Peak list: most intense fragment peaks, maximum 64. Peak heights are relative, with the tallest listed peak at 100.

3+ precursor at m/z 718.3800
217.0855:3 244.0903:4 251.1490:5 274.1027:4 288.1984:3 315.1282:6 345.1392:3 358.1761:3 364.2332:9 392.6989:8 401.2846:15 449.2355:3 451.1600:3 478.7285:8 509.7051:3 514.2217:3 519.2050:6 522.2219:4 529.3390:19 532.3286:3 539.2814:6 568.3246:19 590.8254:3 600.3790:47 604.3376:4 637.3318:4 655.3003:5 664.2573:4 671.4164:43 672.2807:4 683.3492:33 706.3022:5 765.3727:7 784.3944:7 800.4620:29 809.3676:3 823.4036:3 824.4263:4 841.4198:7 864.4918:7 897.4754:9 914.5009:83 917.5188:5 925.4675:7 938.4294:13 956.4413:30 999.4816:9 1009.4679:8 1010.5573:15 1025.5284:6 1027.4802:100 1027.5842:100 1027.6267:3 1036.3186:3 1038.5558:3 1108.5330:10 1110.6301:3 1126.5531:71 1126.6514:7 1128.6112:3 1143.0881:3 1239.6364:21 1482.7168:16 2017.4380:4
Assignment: HILGFDTGDAVLNEAAQILR
How sure: 99%
Mods: none | Chemical formula: C95H153N27O30 | Theoretical neutral mass: 2152.1277 Da | Error: -4.4 ppm | Bonds covered: 16 of 19 | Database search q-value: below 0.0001 | Organism: Homo sapiens | Observed mass: 2152.118 Da | Order taken from the database: H1-I2, G4-F5, L19-R20
Peak labels:
y9	1027.58
b10	1027.48
y8	914.50
b11	1126.55
y5	600.38
y6	671.42
b6	683.35
b9	956.44
y7	800.46
b12	1239.64
y4	529.34
b5	568.32
b14	1482.72
y3	401.28
y9-NH3	1010.56
b9-H2O	938.43
b11-H2O	1108.53
a10	999.48
y8-NH3	897.48
b3	364.23
b9²⁺	478.73
b7²⁺	392.70
b10-H2O	1009.47
b7	784.39
b8	841.42
y10	1126.65
internal NEA	315.13
b2	251.15
internal DTG	274.10
internal NE	244.09
internal TGDA	345.14
b8-H2O	823.40
y8-NH3²⁺	449.24
y2	288.20

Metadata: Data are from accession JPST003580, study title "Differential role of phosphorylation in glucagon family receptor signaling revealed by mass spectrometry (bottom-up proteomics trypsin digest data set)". The sample was taken from Homo sapiens. The sample: strain: FreeStyle 293-F; material: cells; treatment: vehicle (DMSO); time: 10 min. Protein digestion was performed with trypsin.